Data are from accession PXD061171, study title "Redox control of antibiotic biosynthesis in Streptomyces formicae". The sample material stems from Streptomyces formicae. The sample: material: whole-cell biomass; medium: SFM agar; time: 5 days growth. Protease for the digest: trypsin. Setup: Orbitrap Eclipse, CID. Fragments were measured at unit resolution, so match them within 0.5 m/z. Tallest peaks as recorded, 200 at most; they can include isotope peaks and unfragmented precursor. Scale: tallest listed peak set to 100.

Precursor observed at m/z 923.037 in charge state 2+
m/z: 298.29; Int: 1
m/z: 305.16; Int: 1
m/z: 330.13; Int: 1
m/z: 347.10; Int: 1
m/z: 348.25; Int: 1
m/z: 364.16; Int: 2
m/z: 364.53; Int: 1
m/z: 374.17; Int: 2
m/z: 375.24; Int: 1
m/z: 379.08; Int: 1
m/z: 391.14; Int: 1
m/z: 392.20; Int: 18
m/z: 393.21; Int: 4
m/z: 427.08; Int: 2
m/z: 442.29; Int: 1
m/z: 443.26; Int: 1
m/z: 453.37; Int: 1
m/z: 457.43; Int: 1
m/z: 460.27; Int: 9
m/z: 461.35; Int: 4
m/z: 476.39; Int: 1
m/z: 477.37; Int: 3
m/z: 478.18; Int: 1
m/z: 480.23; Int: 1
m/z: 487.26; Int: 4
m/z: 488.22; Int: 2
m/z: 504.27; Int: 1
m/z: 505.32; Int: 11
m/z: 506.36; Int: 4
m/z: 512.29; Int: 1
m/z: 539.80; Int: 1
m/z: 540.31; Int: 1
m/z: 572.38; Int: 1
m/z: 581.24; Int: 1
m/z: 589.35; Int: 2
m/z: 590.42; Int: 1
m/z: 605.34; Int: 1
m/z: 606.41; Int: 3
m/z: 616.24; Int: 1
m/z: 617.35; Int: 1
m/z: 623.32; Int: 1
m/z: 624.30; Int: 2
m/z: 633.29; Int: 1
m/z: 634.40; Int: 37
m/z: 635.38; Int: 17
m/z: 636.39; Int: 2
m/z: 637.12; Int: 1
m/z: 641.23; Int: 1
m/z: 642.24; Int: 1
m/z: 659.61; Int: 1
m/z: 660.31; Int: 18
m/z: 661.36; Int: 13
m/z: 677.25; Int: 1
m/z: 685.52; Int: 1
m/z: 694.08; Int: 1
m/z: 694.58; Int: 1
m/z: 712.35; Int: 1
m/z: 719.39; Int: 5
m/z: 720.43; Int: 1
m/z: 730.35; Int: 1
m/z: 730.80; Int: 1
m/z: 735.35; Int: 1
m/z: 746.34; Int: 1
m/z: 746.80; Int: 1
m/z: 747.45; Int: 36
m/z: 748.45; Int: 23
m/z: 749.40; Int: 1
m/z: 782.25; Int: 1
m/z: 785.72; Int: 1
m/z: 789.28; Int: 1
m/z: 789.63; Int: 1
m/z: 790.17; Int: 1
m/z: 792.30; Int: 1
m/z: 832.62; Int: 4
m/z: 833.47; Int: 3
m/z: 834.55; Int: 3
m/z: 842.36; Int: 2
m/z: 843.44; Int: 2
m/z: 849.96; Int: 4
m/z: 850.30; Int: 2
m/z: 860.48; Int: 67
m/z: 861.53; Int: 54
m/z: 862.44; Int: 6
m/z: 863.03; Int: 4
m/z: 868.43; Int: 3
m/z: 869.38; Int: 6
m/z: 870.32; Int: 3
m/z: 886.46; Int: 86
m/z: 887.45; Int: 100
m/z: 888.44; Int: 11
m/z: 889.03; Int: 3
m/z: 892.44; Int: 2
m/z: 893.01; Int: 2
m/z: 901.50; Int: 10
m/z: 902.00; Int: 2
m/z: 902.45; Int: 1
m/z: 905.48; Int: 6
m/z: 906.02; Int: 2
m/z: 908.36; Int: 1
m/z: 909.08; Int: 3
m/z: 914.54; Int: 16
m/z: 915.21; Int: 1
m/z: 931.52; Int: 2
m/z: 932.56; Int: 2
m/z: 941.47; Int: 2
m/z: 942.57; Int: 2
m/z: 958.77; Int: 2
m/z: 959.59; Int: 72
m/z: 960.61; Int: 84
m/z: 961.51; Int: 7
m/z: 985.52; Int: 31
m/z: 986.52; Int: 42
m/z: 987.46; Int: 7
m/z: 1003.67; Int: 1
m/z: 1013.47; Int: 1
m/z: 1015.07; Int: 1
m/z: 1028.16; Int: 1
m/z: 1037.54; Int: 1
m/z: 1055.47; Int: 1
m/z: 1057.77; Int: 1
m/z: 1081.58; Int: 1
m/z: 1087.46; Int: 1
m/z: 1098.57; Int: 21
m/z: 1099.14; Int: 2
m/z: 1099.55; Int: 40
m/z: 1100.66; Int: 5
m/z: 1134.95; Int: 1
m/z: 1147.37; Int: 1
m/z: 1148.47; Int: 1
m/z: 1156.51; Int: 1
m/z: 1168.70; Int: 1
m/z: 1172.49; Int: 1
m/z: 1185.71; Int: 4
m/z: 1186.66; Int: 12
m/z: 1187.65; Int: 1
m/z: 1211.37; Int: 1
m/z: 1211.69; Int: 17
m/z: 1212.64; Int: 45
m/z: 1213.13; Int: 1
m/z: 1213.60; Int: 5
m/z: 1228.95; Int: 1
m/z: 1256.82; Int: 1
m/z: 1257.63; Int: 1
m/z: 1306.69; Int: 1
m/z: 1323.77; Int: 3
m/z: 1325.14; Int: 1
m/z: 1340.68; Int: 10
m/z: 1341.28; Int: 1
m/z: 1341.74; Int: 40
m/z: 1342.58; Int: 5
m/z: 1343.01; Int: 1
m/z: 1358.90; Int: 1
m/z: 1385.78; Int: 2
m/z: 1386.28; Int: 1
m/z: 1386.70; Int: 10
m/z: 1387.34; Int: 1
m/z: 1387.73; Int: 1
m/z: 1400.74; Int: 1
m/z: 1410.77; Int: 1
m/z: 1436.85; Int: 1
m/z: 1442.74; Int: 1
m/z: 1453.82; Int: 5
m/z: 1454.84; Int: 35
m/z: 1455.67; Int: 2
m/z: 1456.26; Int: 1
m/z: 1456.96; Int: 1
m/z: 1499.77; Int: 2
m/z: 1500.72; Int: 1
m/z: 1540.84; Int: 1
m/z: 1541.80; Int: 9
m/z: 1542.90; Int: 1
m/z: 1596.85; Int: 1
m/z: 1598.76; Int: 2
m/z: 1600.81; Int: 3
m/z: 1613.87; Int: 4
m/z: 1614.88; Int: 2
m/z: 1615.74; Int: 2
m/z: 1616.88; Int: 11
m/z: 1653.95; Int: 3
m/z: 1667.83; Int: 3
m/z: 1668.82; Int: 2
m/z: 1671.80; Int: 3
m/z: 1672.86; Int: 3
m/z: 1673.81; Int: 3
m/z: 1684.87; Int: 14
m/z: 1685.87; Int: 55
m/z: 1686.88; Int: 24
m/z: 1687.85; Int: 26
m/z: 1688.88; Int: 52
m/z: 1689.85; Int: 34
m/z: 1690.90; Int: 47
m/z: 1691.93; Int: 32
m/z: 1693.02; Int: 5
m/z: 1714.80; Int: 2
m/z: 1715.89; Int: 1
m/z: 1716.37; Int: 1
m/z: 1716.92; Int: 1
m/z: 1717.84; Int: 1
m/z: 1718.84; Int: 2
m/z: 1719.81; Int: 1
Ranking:
- [TMTpro]-SIELLVPEAELTAR [99%]
Elemental formula: C76[13C]7H142N18[15N]2O26
Bond coverage: 8 of 13
Precursor neutral mass: 1844.059 Da
Ions assigned: 886.46 y8, 959.59 b6, 860.48 b5, 634.40 b3, 747.45 b4, 985.52 y9, 748.45 b4 13C, 1098.57 y10, 392.20 b1, 660.31 y6, 635.38 b3 13C, 1211.69 y11, 505.32 b2, 1340.68 y12, 460.27 y4, 869.38 y8-NH3, 1453.82 y13, 719.39 a4, 506.36 b2 13C, 393.21 b1 13C, 832.62 a5, 1185.71 b8, 461.35 y4 13C, 487.26 b2-H2O, 1653.95 b13-NH3, 477.37 a2, 1323.77 y12-NH3, 870.32 y8-NH3 13C, 868.43 y8-H2O, 1385.78 b10, 942.57 b6-NH3